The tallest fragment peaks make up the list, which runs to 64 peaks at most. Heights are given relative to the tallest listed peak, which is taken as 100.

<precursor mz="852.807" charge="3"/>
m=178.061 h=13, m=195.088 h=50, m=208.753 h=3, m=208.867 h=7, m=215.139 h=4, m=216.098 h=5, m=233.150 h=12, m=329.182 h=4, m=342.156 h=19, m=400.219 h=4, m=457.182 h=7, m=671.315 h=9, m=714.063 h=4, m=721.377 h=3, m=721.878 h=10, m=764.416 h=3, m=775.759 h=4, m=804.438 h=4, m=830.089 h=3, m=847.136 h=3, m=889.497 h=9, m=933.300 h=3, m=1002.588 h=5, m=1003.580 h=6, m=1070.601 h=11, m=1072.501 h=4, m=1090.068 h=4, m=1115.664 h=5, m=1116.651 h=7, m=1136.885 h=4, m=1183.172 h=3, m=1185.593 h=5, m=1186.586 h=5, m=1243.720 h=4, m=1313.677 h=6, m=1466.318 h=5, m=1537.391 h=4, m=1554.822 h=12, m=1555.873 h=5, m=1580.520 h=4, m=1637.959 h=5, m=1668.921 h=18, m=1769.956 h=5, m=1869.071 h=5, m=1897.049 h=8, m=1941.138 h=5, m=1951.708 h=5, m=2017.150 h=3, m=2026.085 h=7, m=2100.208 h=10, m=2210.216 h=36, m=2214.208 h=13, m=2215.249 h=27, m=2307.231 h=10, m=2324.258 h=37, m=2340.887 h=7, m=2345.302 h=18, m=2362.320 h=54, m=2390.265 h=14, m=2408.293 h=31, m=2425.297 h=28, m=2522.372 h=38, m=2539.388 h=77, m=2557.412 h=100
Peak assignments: 195.088 is b2; 215.139 is y2-H2O; 216.098 is int. NT; 233.150 is y2; 329.182 is y3-H2O; 342.156 is b3; 400.219 is y4-H2O; 457.182 is b4; 671.315 is b6; 721.377 is b13 2+; 847.136 is prec-NH3 3+; 889.497 is y8; 1002.588 is y9; 1072.501 is b10; 1115.664 is y10; 1185.593 is b11; 1186.586 is b11 isotope; 1243.720 is y11; 1313.677 is b12; 1554.822 is b14; 1869.071 is y17-NH3; 1897.049 is b17; 2026.085 is b18; 2100.208 is y19; 2210.216 is b20; 2215.249 is y20; 2307.231 is b21-NH3; 2324.258 is b21; 2345.302 is y21-NH3; 2362.320 is y21; 2408.293 is b22-NH3; 2425.297 is b22
Peptide candidates:
#1 GHFDTLSKGELKQLLTKELANTI | 99%
Elemental formula: C114H190N30O36
Calculated mass: 2555.3959 Da
Matched intensity: 53%
Bond coverage: 15 of 22
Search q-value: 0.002
Neutral mass: 2555.399 Da

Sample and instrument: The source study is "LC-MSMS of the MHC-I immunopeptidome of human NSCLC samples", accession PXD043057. Material from Homo sapiens was analysed. Experimental condition: material: lung tumor tissue; clinical group: non-small cell lung carcinoma; extract: MHC class I immunoprecipitation (W6/32), eluted peptides. Sample preparation did not include digestion with a protease. Acquired on orbitrap.